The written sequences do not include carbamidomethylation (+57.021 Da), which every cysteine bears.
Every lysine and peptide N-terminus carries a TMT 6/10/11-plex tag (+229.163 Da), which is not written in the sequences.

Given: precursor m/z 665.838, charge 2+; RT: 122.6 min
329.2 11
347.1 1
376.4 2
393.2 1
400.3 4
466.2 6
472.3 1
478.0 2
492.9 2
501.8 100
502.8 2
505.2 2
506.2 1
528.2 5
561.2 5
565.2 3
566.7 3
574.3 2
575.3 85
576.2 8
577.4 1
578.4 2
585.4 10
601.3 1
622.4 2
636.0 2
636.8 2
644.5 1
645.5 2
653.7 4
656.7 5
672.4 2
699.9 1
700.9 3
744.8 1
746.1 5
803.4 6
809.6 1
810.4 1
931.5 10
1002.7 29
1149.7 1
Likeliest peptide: NQLSMQAFY
Confidence: confident, 99%
PTMs: only the fixed ones; Theoretical neutral mass: 1329.6590 Da; Explained intensity: 24%; Bonds covered: 5 of 8; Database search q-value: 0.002; Protein match: Ubiquitinconjugating enzyme subfamily protein (PAPYR_6789, A0ABQ8UK41); Location: 1010-1018; Precursor neutral mass: 1329.661 Da; Order not shown by the fragments: N1-L3, F8-Y9
Matched peaks: y2 (329.2), y3 (400.3), y4 (528.2), b3 (585.4), precursor-H2O^2 (656.7), b4 (672.4), b5 (803.4), b6 (931.5), b7 (1002.7)

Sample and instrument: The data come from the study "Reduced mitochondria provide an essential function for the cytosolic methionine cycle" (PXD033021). Biological source: Paratrimastix pyriformis. Conditions of this sample: material: cells; tmt channels: differential centrifugation subcellular fractions (LOPIT). Protein cleavage by trypsin. The instrument was Orbitrap Fusion, and the fragmentation method was CID. Low-resolution MS/MS; allow 0.5 m/z on fragment masses.